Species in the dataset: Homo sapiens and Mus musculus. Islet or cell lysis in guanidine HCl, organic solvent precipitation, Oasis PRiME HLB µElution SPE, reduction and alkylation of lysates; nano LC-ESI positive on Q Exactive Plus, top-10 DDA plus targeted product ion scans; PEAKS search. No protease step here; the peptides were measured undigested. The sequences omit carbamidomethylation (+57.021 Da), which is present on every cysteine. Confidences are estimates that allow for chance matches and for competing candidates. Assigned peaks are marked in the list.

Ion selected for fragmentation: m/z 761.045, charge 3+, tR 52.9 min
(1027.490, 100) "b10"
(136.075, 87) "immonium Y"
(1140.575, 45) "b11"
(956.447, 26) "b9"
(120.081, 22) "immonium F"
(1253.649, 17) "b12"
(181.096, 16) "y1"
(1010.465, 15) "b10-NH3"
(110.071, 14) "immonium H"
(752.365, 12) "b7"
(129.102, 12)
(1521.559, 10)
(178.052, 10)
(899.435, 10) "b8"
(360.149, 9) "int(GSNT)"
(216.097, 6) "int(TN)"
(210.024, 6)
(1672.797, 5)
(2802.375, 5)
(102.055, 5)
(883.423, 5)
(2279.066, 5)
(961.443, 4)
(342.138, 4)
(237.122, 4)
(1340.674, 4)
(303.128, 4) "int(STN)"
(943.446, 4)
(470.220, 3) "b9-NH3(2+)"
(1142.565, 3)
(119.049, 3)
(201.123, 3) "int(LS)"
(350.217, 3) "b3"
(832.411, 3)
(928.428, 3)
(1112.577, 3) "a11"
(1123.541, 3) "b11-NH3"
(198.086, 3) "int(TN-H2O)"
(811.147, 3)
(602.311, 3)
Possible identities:
#1 LVHSSNNFGAILSSTNVGSNTY-[Amidated] - 90%
Mods: amidation on the C-terminus | Formula: C98H153N29O34 | Share of listed intensity explained: 80% | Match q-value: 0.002 | Protein: Islet amyloid polypeptide (IAPP, P10997) | Neutral mass: 2280.113 Da | Residues the ladder does not order: L1-H3, S4-N7, S13-T21